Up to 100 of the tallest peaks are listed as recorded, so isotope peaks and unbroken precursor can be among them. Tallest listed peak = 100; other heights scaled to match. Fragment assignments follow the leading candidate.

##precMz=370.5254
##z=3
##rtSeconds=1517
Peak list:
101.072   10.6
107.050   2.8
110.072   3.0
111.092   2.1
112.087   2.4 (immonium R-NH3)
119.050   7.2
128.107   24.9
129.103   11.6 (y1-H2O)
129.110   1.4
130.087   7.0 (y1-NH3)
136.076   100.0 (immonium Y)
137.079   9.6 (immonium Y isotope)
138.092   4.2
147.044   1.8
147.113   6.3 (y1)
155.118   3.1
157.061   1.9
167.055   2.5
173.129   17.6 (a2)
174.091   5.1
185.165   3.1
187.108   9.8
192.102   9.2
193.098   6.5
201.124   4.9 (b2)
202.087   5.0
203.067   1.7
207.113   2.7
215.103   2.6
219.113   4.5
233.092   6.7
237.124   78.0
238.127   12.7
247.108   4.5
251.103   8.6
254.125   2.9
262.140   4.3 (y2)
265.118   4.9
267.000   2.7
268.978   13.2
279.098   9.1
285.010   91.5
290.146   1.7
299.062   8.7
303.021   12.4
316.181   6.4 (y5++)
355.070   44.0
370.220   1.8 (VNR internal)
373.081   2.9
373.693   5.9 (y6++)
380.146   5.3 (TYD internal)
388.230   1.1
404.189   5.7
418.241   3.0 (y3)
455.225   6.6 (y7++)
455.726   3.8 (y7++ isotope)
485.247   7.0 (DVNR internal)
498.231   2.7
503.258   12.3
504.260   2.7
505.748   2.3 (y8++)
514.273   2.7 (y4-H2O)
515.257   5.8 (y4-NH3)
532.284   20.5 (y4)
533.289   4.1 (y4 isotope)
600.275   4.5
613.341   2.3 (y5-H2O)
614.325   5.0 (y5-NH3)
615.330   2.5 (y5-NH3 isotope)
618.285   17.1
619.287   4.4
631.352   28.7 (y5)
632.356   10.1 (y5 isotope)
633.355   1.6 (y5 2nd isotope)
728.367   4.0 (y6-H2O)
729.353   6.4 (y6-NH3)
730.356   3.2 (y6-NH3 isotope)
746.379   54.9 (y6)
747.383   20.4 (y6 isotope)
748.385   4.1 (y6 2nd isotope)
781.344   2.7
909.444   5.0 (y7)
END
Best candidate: VTYDVNRDK
ID confidence: 90%
PTMs: none
Chemical formula: C47H76N14O17
Theoretical neutral mass: 1108.5513 Da
Backbone bonds with an ion: 8 of 8
Stretches of unproven order: none

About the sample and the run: The sample originates from Equus caballus. Recorded for this sample: material: synovial fluid; extract: ProteoMiner depleted. Cleavage enzyme: trypsin. Mass spectrometer: Q Exactive.